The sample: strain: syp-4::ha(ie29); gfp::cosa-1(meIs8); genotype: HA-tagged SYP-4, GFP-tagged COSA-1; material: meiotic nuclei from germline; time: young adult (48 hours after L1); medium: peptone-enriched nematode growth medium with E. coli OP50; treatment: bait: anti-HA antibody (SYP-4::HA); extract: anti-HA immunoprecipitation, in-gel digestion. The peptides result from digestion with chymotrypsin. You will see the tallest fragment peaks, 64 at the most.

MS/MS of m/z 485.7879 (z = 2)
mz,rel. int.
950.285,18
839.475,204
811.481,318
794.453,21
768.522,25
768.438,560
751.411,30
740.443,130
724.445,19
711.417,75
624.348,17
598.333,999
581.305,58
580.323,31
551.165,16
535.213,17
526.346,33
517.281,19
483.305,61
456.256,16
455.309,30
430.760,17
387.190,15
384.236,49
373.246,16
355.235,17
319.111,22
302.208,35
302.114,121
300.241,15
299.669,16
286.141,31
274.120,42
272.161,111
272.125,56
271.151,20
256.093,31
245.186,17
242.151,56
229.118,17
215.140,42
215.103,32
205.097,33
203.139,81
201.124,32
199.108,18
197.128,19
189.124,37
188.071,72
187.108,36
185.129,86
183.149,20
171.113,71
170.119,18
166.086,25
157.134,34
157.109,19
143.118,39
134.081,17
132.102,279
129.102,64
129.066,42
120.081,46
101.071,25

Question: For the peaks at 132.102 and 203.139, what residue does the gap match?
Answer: The spacing comes out at 71.037. That corresponds to alanine (A), residue mass 71.037.

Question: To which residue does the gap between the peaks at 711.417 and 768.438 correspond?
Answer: The gap is 57.021, which matches glycine (G), residue mass 57.021.

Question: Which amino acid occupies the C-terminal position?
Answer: Leucine or isoleucine, written L/I.

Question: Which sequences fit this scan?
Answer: RNIVDIGAL [99%]

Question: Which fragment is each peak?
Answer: 132.102 is y1+, 203.139 is y2+, 373.246 is y4+, 271.151 is b2+, 384.236 is b3+, 483.305 is b4+, 598.333 is b5+, 299.669 is b5++, 711.417 is b6+, 768.438 is b7+, 839.475 is b8+, 185.129 is y2-H2O+, 242.151 is y3-H2O+, 355.235 is y4-H2O+, 580.323 is b5-H2O+, 581.305 is b5-NH3+, 751.411 is b7-NH3+, 455.309 is a4+, 740.443 is a7+, 811.481 is a8+, 101.071 is internal-GA-CO, 129.066 is internal-GA, 143.118 is internal-IG-CO, 171.113 is internal-IG, 187.108 is internal-VD-CO, 201.124 is internal-DI-CO, 215.103 is internal-VD, 229.118 is internal-DI, 286.141 is internal-DIG

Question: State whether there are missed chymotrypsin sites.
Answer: None present.

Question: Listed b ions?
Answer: b2, b3, b4, b5, b6, b7 and b8.